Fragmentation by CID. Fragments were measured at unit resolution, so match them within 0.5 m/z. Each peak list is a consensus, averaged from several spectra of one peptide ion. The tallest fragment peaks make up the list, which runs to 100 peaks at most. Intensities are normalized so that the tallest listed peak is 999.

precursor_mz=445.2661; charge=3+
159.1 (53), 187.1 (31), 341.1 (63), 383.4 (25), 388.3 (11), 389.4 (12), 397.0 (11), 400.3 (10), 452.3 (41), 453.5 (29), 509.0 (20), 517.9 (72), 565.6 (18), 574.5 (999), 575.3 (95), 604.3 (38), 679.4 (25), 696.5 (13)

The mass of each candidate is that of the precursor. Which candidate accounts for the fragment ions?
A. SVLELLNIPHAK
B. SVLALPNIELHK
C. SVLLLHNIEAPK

Choose A, SVLELLNIPHAK. Matched b and y ions stand at 8 for A, 4 for B and 4 for C.

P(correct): 99%
Peak assignments: a2 at 159.1, b2 at 187.1, y10+++ at 383.4, y4 at 452.3, y9-H2O++ at 509.0, y9++ at 517.9, y10++ at 574.5, y6 at 679.4